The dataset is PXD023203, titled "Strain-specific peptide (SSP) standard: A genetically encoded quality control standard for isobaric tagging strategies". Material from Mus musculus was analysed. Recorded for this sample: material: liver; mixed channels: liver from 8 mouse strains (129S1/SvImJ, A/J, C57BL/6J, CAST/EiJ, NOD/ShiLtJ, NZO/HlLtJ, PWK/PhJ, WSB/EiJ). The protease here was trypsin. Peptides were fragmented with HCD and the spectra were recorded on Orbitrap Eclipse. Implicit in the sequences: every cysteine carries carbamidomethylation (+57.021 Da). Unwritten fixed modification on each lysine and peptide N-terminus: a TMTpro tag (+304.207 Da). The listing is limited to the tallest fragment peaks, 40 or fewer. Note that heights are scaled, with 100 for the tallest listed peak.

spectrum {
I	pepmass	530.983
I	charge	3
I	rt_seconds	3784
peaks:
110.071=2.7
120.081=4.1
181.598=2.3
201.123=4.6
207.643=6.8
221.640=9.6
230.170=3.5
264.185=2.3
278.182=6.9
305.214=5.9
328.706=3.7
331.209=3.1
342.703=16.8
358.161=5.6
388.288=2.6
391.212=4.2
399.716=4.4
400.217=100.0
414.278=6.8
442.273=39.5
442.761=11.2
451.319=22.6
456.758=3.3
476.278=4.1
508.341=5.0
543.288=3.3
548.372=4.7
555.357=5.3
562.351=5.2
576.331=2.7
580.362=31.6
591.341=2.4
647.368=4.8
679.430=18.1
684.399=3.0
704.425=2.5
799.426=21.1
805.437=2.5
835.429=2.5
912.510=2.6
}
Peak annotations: 400.217 is b4^2 | 442.273 is b1 | 580.362 is y2 | 451.319 is y1 | 799.426 is b4 | 679.430 is y3 | 342.703 is b3^2 | 221.640 is b1^2 | 278.182 is b2^2 | 414.278 is a1 | 305.214 is whole tag | 358.161 is internal-LED | 555.357 is b2 | 562.351 is y2-18 | 391.212 is b4-18^2 | 456.758 is b5^2 | 684.399 is b3 | 110.071 is H immonium | 912.510 is b5
Peptide candidates:
1. HLEDIVEK (firm, 99%)
Molecular formula: C59[13C]14H121N13[15N]4O21 | Theoretical neutral mass: 1589.9274 Da | Cleavages seen: 7 of 7 | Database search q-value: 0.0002 | From protein: Ribosome-binding protein 1 (Rrbp1, Q99PL5) | Position in protein: 1375-1382 | Observed mass: 1589.927 Da | Order not fixed by the main ion series: none